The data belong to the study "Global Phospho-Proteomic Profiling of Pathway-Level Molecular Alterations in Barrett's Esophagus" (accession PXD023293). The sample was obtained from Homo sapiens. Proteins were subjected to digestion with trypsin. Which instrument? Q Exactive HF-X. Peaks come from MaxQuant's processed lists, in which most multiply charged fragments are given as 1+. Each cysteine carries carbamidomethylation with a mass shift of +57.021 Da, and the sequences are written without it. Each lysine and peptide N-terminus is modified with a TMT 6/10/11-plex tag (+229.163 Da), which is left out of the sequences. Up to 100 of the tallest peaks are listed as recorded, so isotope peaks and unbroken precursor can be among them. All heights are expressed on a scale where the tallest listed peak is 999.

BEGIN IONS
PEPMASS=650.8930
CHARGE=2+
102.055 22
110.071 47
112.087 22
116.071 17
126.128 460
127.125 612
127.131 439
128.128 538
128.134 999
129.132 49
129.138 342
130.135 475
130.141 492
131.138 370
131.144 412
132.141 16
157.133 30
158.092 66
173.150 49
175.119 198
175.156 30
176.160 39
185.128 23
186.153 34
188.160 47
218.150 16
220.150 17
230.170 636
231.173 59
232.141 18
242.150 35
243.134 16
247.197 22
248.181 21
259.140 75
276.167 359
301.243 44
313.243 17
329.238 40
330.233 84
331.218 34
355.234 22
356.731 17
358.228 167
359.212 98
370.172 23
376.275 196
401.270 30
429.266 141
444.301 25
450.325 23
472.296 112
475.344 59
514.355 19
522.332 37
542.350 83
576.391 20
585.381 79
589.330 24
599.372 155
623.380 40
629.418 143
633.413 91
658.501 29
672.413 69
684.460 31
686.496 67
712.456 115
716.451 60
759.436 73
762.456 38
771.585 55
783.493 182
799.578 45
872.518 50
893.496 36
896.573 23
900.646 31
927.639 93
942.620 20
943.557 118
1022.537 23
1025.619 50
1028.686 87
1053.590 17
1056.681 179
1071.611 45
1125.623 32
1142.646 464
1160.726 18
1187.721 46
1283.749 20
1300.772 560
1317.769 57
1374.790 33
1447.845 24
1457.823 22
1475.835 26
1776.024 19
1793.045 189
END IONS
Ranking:
#1 QAIGIALETR [0.99]
Modified residues: only the fixed ones; Matched intensity: 72%; Bonds covered: 9 of 9; From protein: 26S proteasome non-ATPase regulatory subunit 1 (PSMD1, Q99460); Organism: Homo sapiens; Neutral mass: 1299.771 Da; Order taken from the database: none
Peak identities: 175.12 -> y1; 276.17 -> y2; 589.33 -> y5; 759.44 -> y7; 872.52 -> y8; 943.56 -> y9; 358.23 -> b1; 429.27 -> b2; 542.35 -> b3; 599.37 -> b4; 712.46 -> b5; 783.49 -> b6; 896.57 -> b7; 1025.62 -> b8; 158.09 -> y1-NH3; 259.14 -> y2-NH3; 330.23 -> a1; 401.27 -> a2; 514.36 -> a3; 684.46 -> a5; 1300.77 -> prec; 242.15 -> int. AIG; 355.23 -> int. AIGI; 102.06 -> Imm-E; 112.09 -> Imm-R-NH3; 230.17 -> intact tag; 126.13 -> reporter ion; 127.13 -> reporter ion; 127.13 -> reporter ion; 128.13 -> reporter ion; 128.13 -> reporter ion; 129.13 -> reporter ion; 129.14 -> reporter ion; 130.14 -> reporter ion; 130.14 -> reporter ion; 131.14 -> reporter ion; 131.14 -> reporter ion; 132.14 -> reporter ion isotope; 231.17 -> intact tag isotope